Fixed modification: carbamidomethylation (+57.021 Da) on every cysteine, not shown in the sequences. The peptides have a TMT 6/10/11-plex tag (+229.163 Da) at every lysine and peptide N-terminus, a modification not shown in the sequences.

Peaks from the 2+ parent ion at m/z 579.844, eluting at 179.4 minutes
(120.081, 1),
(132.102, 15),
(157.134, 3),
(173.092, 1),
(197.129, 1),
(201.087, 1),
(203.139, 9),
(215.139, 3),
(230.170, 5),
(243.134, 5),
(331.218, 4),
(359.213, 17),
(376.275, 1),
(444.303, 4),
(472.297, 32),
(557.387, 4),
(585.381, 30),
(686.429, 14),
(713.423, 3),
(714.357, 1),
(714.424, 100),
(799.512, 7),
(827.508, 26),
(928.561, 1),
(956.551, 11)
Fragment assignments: 132.102 [y1], 173.092 [internal EA-CO], 201.087 [internal EA], 203.139 [y2], 215.139 [internal LE-CO], 230.170 [cleaved tag], 243.134 [internal LE], 331.218 [a1], 359.213 [b1], 444.303 [a2], 472.297 [b2], 557.387 [a3], 585.381 [b3], 686.429 [a4], 714.424 [b4], 799.512 [a5], 827.508 [b5], 928.561 [a6], 956.551 [b6]
Proposed sequence: ELLELEAL 99%
Modifications: only the fixed ones
Molecular formula: C50[13C]4H92N9[15N]O17
Monoisotopic mass: 1157.6746 Da
Backbone bonds with an ion: 7 of 7
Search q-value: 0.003
Species: Homo sapiens
Termini: one end was not made by the enzyme
Order not shown by the fragments: none

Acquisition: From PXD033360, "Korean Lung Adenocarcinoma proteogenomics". The origin of the sample is Homo sapiens. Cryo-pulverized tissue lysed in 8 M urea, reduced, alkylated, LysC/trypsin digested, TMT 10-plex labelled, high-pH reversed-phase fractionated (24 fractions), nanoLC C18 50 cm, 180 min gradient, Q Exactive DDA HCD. enzyme=trypsin. Acquired on Q Exactive with HCD.